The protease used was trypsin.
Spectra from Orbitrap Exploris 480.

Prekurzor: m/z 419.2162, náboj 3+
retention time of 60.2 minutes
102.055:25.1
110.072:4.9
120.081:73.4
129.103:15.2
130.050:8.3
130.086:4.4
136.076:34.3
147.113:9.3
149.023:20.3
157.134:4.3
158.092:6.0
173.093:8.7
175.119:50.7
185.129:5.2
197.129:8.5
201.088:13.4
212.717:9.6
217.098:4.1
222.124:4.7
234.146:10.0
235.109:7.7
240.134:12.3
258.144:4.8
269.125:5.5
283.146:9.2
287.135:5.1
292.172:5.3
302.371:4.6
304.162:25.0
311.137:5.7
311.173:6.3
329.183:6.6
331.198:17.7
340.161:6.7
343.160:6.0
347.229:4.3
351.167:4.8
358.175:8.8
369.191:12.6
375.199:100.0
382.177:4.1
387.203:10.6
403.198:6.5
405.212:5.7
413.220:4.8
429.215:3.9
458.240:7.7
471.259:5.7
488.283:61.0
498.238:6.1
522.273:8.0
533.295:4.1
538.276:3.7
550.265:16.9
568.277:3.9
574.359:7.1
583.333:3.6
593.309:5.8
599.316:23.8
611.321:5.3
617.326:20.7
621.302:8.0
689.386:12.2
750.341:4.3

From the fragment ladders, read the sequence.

The precursor sits at m/z 419.2162 with charge 3+, so the neutral mass is 1254.627 Da.

y ions read from the C-terminal end; the starting point is water plus a proton (19.018):
y1 175.119: +156.101 = R
y2 304.162: +129.043 = E
y3 375.199: +71.037 = A
y4 488.283: +113.084 = L/I
y5 617.326: +129.043 = E
Taking the last y ion from MH+ leaves 638.31 = an unresolved gap

b ions, from the N-terminus, starting at a proton (1.007):
b2 258.144: +257.137 = a gap (could be E + K, or R + T, in either order)
b3 405.212: +147.068 = F
b4 568.277: +163.065 = Y

The complement of y 617.326 lies 71.04 from b 568.277: A

Together the steps give <257.137>FYAELAER, with each open stretch written as its mass. I and L are not distinguished.

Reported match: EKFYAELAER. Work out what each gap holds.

Gap 257.137 -> EK (257.138)
The peptide's calculated mass is 1254.624 Da.

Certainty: confident
Peak annotations: 375.199 = y3, 120.081 = imm. F, 488.283 = y4, 175.119 = y1, 136.076 = imm. Y, 102.055 = a1, 304.162 = y2, 599.316 = y5-H2O, 617.326 = y5, 550.265 = b4-H2O, 201.088 = int AE, 240.134 = b2-H2O, 387.203 = b3-H2O, 283.146 = int FY-CO, 358.175 = y3-NH3, 173.093 = int AE-CO, 621.302 = b5-H2O, 235.109 = int YA, 158.092 = y1-NH3, 405.212 = b3, 311.137 = int FY, 471.259 = y4-NH3, 185.129 = int LA, 287.135 = y2-NH3, 258.144 = b2, 750.341 = b6-H2O, 157.134 = int LA-CO, 382.177 = int FYA, 568.277 = b4